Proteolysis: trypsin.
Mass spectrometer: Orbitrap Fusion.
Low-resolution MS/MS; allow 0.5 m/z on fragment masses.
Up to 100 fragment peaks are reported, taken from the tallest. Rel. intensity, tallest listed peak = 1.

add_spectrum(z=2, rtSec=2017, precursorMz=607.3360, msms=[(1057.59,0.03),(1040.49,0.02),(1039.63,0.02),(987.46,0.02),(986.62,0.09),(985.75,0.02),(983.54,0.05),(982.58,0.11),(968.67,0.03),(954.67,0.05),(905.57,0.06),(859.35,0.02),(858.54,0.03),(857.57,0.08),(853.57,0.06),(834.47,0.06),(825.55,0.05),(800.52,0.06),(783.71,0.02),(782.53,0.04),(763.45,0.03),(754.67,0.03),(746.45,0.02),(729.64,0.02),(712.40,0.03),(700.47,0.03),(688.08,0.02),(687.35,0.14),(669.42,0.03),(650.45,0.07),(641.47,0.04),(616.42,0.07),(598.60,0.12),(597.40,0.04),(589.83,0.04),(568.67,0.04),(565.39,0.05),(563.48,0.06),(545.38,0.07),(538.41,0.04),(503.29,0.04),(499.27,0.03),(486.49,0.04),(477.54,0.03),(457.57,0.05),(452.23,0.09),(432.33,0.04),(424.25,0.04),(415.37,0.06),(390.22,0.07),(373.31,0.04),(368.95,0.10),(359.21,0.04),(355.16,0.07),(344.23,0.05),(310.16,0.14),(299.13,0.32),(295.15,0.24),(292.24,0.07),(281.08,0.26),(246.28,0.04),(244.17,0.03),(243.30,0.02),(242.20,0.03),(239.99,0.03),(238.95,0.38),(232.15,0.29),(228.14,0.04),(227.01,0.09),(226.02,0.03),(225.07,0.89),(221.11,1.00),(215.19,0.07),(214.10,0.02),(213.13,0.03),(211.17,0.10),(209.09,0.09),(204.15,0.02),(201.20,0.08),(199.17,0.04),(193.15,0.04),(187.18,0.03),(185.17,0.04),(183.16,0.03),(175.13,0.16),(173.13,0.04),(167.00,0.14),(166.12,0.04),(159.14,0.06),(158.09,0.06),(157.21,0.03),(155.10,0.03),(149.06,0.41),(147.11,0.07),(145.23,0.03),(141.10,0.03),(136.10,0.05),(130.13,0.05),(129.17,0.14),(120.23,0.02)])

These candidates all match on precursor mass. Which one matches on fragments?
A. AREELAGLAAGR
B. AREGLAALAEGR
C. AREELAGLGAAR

Option B. Count of matched b and y ions: 8 for A, 17 for B and 8 for C.

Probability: 99%
Peak labels: 158.09 -> y1-NH3 | 175.13 -> y1 | 211.17 -> b2-NH3 | 215.19 -> y2-NH3 | 232.15 -> y2 | 432.33 -> y4 | 545.38 -> y5 | 598.60 -> parent-H2O++ | 616.42 -> y6 | 687.35 -> y7 | 800.52 -> y8 | 825.55 -> a9 | 853.57 -> b9 | 857.57 -> y9 | 858.54 -> y9 13C | 982.58 -> b10 | 983.54 -> b10 13C | 986.62 -> y10 | 987.46 -> y10 13C | 1039.63 -> b11